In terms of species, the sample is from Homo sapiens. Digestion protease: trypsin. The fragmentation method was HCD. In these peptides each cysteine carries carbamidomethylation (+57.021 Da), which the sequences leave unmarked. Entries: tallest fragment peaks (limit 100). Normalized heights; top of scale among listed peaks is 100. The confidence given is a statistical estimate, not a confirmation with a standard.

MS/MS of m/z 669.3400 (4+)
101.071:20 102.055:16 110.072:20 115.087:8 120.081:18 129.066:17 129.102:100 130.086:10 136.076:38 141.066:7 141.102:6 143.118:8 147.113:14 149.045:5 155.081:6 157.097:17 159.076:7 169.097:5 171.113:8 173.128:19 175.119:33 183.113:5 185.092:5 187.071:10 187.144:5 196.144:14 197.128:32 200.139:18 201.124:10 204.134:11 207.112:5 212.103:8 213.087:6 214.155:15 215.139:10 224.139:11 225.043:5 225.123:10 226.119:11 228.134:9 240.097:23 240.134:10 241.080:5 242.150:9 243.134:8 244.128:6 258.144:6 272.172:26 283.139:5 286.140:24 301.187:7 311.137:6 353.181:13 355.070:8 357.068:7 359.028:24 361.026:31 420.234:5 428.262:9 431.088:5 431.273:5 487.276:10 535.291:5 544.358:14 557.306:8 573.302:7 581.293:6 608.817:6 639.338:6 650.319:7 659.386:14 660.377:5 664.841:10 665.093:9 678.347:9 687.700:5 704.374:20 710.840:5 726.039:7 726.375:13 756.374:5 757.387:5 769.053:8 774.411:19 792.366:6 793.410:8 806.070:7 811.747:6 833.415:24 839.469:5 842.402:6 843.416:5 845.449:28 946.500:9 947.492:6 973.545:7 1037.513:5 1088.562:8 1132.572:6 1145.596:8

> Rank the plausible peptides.
QLQEDAARLQAAYAGDKADDIQKR
How sure: 0.90

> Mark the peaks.
a1	101.071
imm. E	102.055
imm. Y	136.076
y1	175.119
a2	214.155
b2-H2O	224.139
b2-NH3	225.123
b2	242.150
b3-NH3	353.181
y3	431.273
y8++	487.276
y4	544.358
y10++	573.302
y11++	608.817
b12-H2O++	639.338
y5	659.386
parent-H2O++++	664.841
parent-NH3++++	665.093
y19+++	687.700
y20+++	726.039
y20+++ 13C	726.375
y6-NH3	757.387
y21+++	769.053
y6	774.411
y22+++	811.747
b16-H2O++	842.402
y7	845.449
y8	973.545
y9	1088.562
y10	1145.596